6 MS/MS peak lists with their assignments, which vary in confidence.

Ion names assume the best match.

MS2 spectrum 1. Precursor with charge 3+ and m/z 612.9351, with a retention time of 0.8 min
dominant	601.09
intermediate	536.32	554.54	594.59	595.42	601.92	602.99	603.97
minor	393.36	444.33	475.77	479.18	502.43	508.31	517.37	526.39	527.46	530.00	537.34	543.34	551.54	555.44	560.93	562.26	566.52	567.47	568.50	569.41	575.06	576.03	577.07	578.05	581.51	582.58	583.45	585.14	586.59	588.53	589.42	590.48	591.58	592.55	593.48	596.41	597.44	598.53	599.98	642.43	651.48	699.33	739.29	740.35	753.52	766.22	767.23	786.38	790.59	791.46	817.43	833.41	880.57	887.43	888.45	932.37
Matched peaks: b11-H2O 2+ = 517.37; y5 = 536.32; y5 isotope = 537.34; y6 = 699.33; y7 = 786.38; y8 = 887.43; y8 isotope = 888.45
Top candidate: FGTSN(deam)GSNPSTSYGFANK (85%)
Calculated monoisotopic mass: 1835.7962 Da; Precursor error: -6.9 ppm; Bonds covered: 4 of 17; Neutral mass: 1835.783 Da; Stretches of unproven order: F1-S10, G14-K18

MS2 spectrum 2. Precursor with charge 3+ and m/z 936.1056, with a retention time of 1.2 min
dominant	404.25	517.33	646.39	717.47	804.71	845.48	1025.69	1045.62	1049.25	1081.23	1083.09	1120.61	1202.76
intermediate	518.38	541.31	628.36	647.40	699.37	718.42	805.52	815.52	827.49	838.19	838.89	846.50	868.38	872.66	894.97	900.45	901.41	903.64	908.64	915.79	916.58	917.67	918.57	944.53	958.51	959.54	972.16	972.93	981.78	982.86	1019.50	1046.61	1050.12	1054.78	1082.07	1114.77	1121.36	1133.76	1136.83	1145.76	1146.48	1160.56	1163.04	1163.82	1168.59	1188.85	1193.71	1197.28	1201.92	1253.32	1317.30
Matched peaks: y3 = 404.25; y4 = 517.33; y4 isotope = 518.38; b5 = 541.31; b6 = 628.36; y5 = 646.39; y5 isotope = 647.40; b7 = 699.37; y6 = 717.47; y6 isotope = 718.42; y7-H2O = 827.49; y7 = 845.48; b9 = 900.45; y16 2+ = 903.64; y8 = 958.51; y8 isotope = 959.54; b19 2+ = 981.78; y9 = 1045.62; y9 isotope = 1046.61; y19 2+ = 1054.78; b21 2+ = 1081.23; y21 2+ = 1133.76; b22 2+ = 1145.76; y10 = 1160.56; b23 2+ = 1201.92
Top candidate: ELAVQSANSTNSQ(deam)SDLDSIQAEITQR (75%) or ELAVQSANSTN(deam)SQSDLDSIQAEITQR (10%)
Too few site-determining ions to place the modification firmly.
Neutral mass: 2805.295 Da

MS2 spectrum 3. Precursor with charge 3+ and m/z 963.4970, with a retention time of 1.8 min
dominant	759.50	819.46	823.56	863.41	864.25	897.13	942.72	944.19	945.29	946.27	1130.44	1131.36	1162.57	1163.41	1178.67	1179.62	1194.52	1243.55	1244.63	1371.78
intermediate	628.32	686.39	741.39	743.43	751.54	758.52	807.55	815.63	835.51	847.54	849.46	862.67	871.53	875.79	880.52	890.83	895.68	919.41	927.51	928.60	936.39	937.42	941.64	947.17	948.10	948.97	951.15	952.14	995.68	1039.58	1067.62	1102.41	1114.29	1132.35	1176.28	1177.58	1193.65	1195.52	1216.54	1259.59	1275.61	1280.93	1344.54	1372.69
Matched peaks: no assignments
Top candidate: no peptide assigned
Neutral mass: 2887.469 Da

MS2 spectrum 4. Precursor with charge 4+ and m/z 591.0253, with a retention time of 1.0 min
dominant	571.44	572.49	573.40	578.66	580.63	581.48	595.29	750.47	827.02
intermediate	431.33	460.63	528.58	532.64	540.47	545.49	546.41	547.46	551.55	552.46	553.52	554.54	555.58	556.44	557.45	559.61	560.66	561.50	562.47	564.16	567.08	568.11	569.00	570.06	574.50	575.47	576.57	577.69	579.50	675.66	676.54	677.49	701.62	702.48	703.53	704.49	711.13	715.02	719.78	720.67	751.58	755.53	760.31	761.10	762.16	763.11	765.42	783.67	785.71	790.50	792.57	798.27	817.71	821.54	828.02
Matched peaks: b11 2+ = 564.16; b5 = 572.49; y5 = 595.29; y15 2+ = 750.47; b15 2+ = 763.11; b7 = 790.50; y17 2+ = 821.54; b17 2+ = 827.02
Top candidate: LSANWM(ox)AAAGHPGEDAGLYDAVK with an M+1 precursor (75%) or LSANW(ox)MAAAGHPGEDAGLYDAVK with an M+1 precursor (20%)
Too few site-determining ions to place the modification firmly.
Neutral mass: 2360.072 Da (M+1 peak)

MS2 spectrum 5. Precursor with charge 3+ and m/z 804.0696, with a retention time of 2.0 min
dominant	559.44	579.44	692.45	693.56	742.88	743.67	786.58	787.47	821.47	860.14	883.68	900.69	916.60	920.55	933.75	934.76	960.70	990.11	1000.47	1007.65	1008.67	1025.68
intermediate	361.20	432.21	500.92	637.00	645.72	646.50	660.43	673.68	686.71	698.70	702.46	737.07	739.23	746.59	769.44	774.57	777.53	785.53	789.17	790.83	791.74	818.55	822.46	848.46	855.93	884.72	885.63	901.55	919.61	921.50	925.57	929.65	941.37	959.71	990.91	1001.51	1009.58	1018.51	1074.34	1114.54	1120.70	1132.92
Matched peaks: y3 = 361.20; y4 = 432.21; y5 = 579.44; b12-H2O 2+ = 637.00; b12 2+ = 645.72; y6 = 692.45; b13-H2O 2+ = 693.56; b13 2+ = 702.46; b14-H2O 2+ = 737.07; y14 2+ = 746.59; b15-H2O 2+ = 786.58; y7 = 821.47; y7 isotope = 822.46; b16 2+ = 860.14; b17 2+ = 916.60; y8 = 920.55; y8 isotope = 921.50; b18 2+ = 990.11; b9-H2O = 1000.47; b9-H2O isotope = 1001.51; y9 = 1007.65; y9 isotope = 1008.67; b9 = 1018.51; b19 2+ = 1025.68; y10 = 1120.70; b21 2+ = 1132.92
Top candidate: (ac)-LAEGEEFTVGQSISVELFADVK (65%)
Neutral mass: 2409.187 Da

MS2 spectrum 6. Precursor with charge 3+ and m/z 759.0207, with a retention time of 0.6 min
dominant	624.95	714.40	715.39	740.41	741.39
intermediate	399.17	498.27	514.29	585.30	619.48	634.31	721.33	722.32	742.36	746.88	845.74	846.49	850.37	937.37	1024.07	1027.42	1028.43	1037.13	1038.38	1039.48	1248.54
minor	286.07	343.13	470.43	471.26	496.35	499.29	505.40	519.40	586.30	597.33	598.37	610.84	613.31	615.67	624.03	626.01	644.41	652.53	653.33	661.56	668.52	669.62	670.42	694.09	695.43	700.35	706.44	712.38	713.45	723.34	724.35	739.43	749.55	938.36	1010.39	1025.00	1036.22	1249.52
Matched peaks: b3 = 343.13; b10 2+ = 514.29; y5 = 519.40; b5 = 585.30; b5 isotope = 586.30; b12 2+ = 619.48; y12 2+ = 624.95; y6 = 634.31; y13 2+ = 668.52; b13 2+ = 669.62; b14 2+ = 713.45; y7 = 721.33; b7 = 739.43; y17 2+ = 845.74; y8 = 850.37; y9 = 937.37; y9 isotope = 938.36; b10-NH3 = 1010.39; y20 2+ = 1024.07; b10 = 1027.42; b10 isotope = 1028.43; y10 = 1038.38; y10 isotope = 1039.48; y12 = 1248.54; y12 isotope = 1249.52
Top candidate: VENKNPGNSSPITSESN(deam)SIDGK (95%)
Calculated monoisotopic mass: 2274.0612 Da; Precursor error: -9.2 ppm; Bonds covered: 12 of 21; Neutral mass: 2274.040 Da; Stretches of unproven order: V1-E2, K4-N5, P6-G7, N8-S9, P11-I12, S18-K22

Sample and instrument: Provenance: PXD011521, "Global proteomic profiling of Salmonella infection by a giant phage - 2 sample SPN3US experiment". The study profiles the proteome of Salmonella enterica serovar Typhimurium cells infected with the giant phage SPN3US. It compares them with an uninfected culture at 20 minutes post infection. Each sample's gel lane was cut into six slices that were analysed separately. Proteins were subjected to digestion with trypsin. Analysis was carried out on LTQ Orbitrap Velos. Fragment masses are of low resolution, good to about 0.5 m/z.